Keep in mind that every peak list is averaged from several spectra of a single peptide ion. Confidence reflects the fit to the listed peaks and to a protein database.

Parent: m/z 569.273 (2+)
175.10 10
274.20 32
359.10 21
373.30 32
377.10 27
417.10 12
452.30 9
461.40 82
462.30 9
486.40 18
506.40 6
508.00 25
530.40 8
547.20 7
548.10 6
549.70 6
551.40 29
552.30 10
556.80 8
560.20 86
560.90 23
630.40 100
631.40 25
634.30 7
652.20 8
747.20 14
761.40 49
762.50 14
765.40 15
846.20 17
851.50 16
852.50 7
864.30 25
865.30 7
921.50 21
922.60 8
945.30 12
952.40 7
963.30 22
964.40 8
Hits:
1) DTC[Carbamidomethyl]MGSLVVR (prob. 99%)
Mods: carbamidomethylation on C3
Elemental formula: C45H80N14O16S2
Calculated monoisotopic mass: 1136.5318 Da
Explained intensity: 76%
Order not fixed by the main ion series: D1-T2, G5-S6
Annotated peaks:
| m/z | ion |
|---|---|
| 175.10 | y1 |
| 274.20 | y2 |
| 373.30 | y3 |
| 486.40 | y4 |
| 630.40 | y6 |
| 761.40 | y7 |
| 921.50 | y8 |
| 461.40 | y8++ |
| 377.10 | b3 |
| 652.20 | b6 |
| 765.40 | b7 |
| 864.30 | b8 |
| 963.30 | b9 |
| 452.30 | y8-H2O++ |
| 359.10 | b3-H2O |
| 547.20 | b5-H2O |
| 634.30 | b6-H2O |
| 747.20 | b7-H2O |
| 560.20 | precursor-H2O++ |
| 631.40 | y6 M+1 |
| 762.50 | y7 M+1 |
| 865.30 | b8 M+1 |
| 922.60 | y8 M+1 |
| 964.40 | b9 M+1 |

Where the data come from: Derived from Gallus gallus. Peptide fragmentation: CID. Fragment masses are of low resolution, good to about 0.5 m/z.